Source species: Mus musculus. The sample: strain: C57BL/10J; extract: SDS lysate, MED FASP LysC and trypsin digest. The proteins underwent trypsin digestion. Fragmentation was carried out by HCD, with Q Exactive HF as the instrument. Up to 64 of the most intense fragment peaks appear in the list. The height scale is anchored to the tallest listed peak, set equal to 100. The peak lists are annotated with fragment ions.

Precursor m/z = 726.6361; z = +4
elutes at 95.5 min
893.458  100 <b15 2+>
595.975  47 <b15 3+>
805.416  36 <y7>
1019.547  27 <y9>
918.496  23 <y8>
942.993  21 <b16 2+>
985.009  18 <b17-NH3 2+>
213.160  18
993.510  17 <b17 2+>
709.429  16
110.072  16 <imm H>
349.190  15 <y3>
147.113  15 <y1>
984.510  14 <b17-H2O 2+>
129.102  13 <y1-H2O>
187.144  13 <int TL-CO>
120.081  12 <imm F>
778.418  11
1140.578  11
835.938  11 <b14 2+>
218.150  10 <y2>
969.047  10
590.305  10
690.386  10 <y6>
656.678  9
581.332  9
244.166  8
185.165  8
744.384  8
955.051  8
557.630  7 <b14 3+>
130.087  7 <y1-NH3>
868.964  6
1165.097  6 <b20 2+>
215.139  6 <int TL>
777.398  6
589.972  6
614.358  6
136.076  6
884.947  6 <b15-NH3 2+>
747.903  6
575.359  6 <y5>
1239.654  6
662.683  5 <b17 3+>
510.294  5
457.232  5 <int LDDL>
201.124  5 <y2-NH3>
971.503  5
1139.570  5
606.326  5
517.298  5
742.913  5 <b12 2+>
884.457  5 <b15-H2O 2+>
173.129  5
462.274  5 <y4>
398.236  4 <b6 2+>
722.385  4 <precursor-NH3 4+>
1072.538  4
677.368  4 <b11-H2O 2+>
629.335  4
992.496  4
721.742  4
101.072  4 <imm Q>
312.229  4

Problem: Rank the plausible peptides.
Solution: {"RIFQIHTSRMTLADDVTLDDLIMAK": "99%"}

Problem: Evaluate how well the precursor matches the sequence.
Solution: Calculated m/z: 726.6334; error: +3.7 ppm.

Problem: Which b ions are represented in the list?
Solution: b6, b12, b14, b15, b16, b17 and b20.

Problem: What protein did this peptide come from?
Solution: 26S proteasome regulatory subunit 4 (Psmc1, P62192), residues 363 to 387.